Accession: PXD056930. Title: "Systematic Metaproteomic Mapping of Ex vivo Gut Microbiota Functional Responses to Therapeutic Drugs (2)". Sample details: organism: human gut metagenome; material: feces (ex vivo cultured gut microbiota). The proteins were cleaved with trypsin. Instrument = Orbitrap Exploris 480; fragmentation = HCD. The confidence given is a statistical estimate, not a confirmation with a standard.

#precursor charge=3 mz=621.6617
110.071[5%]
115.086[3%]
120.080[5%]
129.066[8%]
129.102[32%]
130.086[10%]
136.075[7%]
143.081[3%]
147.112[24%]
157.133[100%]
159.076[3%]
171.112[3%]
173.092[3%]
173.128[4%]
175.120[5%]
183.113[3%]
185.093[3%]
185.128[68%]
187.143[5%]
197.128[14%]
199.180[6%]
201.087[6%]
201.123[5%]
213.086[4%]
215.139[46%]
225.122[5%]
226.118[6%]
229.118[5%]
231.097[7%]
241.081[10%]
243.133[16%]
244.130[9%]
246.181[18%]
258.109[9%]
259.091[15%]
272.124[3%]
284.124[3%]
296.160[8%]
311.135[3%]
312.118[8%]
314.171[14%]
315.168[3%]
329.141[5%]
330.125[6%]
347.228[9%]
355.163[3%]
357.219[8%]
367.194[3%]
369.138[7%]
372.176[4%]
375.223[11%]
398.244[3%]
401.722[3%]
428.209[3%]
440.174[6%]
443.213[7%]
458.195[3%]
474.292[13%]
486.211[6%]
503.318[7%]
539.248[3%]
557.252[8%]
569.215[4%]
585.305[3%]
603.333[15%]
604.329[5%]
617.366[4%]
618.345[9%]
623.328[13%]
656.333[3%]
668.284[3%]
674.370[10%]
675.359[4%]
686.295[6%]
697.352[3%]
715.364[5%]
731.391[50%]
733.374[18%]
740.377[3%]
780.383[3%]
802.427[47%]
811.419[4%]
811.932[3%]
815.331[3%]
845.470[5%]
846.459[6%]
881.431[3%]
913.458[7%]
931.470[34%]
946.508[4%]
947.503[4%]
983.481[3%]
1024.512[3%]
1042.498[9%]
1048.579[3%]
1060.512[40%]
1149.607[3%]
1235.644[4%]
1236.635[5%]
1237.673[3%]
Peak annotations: y1-H2O = 129.102, y1-NH3 = 130.086, y1 = 147.112, y3^2 = 173.128, a2 = 215.139, b2-H2O = 225.122, b2 = 243.133, y2 = 246.181, internal AAD = 258.109, b3-H2O = 296.160, b3 = 314.171, internal ADK = 315.168, b4-H2O = 367.194, y5 = 503.318, y6 = 618.345, b7-H2O = 697.352, b7 = 715.364, y8 = 845.470, y12 = 1235.644
Rank 1: EIAADKSTTTLNDGTVVK (prob. 99%)
Modified residues: none
Calculated mass: 1861.9633 Da
Precursor mass error: -0.0 ppm
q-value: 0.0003
Precursor neutral mass: 1861.963 Da